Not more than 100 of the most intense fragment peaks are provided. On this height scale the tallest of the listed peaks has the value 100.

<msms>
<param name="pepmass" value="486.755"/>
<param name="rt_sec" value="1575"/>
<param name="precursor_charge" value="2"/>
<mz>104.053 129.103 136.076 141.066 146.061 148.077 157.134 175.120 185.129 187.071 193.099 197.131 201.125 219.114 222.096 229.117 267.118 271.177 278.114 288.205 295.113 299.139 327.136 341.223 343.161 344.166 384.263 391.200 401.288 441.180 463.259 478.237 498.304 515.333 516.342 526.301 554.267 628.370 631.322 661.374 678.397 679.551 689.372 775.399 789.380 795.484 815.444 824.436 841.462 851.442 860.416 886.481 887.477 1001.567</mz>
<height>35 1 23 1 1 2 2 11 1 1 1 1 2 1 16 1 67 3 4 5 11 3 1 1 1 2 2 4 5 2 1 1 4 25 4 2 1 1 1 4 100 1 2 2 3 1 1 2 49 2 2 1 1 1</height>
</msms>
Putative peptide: MYYNLIR [confident]
Molecular formula: C45H69N11O11S | Calculated monoisotopic mass: 971.4899 Da | Explained intensity: 85% | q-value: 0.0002 | Protein match: phosphoglycolate phosphatase (C3Y92_10445, A0A4V0YQV5) | Protein positions: 36-42
Assignments: {"immonium M": 104.053, "immonium Y": 136.076, "y1": 175.120, "a2": 267.118, "y2-NH3": 271.177, "internal YN": 278.114, "y2": 288.205, "b2": 295.113, "internal YY-CO": 299.139, "internal YY": 327.136, "internal NLI": 341.223, "y3-NH3": 384.263, "internal YNL": 391.200, "y3": 401.288, "internal YYN": 441.180, "p-NH3(2+)": 478.237, "y4-NH3": 498.304, "y4": 515.333, "internal YYNL": 554.267, "y5-NH3": 661.374, "y5": 678.397, "y6-NH3": 824.436, "y6": 841.462}

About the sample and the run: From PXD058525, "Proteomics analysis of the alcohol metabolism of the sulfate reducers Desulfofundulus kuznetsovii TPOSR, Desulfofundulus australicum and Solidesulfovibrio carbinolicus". Conditions of this sample: material: cells; genotype: wild type; treatment: electron donor: ethanol; dose: 20 mM; medium: sulfate basal medium with cobalt and vitamin B12; time: mid-exponential phase. The peptides result from digestion with trypsin. Spectra were acquired by HCD fragmentation; the instrument was Orbitrap Exploris 480.